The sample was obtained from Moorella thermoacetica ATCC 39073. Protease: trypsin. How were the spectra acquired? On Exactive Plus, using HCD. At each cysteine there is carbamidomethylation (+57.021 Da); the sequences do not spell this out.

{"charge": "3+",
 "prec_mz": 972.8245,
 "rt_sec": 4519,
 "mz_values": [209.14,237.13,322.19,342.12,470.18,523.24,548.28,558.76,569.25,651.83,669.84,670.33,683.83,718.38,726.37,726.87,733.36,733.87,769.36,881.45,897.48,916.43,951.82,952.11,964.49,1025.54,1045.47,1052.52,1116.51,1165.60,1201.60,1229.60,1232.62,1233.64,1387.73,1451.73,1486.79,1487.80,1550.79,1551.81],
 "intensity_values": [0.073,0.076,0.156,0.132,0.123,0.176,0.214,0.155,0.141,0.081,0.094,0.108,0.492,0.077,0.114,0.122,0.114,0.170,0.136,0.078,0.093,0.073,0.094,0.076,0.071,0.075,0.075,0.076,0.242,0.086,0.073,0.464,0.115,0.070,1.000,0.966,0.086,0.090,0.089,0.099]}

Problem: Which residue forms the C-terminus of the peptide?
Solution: Residue: arginine (R).

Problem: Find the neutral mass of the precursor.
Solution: It comes to 2915.452 Da, via (m/z − 1.00728) × 3.

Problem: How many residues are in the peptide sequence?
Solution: 26 residues in total.

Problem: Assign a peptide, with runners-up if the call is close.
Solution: M(ox)GHQVTVFEALHVPGGVLM(ox)YGIPEFR (99%)

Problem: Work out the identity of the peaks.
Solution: 322.19 -> y2, 548.28 -> y4, 718.38 -> y6, 881.45 -> y7, 1451.73 -> y13, 726.37 -> y13^2, 1550.79 -> y14, 342.12 -> b3, 470.18 -> b4, 569.25 -> b5, 769.36 -> b7, 916.43 -> b8, 1045.47 -> b9, 523.24 -> b9^2, 1116.51 -> b10, 558.76 -> b10^2, 1229.60 -> b11, 683.83 -> b12^2, 733.36 -> b13^2, 1387.73 -> y13-CH4SO, 1486.79 -> y14-CH4SO, 1165.60 -> y21-H2O^2, 1201.60 -> a11, 209.14 -> int(HV-CO), 237.13 -> int(HV), 726.87 -> y13^2 isotope, 1487.80 -> y14-CH4SO isotope, 1551.81 -> y14 isotope

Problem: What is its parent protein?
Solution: Sulfide dehydrogenase (Flavoprotein) subunit SudA (Moth_1517, Q2RIB3), residues 162 to 187 (other genes whose proteins hold it: 1).

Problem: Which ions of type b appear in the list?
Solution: b3, b4, b5, b7, b8, b9, b10, b11, b12 and b13.